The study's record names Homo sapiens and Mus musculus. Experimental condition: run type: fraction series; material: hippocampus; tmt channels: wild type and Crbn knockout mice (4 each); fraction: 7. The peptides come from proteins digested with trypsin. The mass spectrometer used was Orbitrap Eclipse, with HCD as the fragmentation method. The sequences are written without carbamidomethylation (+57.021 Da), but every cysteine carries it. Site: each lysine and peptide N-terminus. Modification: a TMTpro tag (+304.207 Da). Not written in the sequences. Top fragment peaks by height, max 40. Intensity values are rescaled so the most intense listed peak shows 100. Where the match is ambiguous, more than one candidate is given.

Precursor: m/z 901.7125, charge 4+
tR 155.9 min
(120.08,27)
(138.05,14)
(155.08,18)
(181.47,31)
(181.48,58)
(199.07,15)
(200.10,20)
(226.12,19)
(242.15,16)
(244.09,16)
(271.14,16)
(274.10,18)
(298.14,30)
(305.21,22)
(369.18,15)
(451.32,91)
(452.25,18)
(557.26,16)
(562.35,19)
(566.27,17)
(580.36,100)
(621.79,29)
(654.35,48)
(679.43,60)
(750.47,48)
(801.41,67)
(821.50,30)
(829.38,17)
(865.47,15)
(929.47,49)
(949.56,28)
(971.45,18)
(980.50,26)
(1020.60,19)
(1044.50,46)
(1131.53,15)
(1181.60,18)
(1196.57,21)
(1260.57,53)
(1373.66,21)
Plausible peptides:
1. M(+15.99)TTFQDSELSGELQAALSGPAEAGAAAVEK | almost certain
Modified residues: oxidation on M1
Chemical formula: C142[13C]14H253N35[15N]4O55S
Share of listed intensity explained: 81%
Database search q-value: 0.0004
Organism: Mus musculus
Precursor neutral mass: 3602.821 Da
Order not fixed by the main ion series: S10-E22, G24-A25
Peak annotations:
immonium F 120.08
internal GP 155.08
internal QA 200.10
internal GPA 226.12
internal LQ 242.15
internal QD 244.09
internal QAA 271.14
internal SGE 274.10
internal PAE 298.14
cleaved tag 305.21
internal PAEA 369.18
y1 451.32
b1 452.25
y2-H2O 562.35
y2 580.36
b3 654.35
y3 679.43
y4 750.47
b4 801.41
y5 821.50
b5-CH4SO 865.47
b5 929.47
y7 949.56
b6-CH4SO 980.50
y8 1020.60
b6 1044.50
b7 1131.53
b8-CH4SO 1196.57
b8 1260.57
b9 1373.66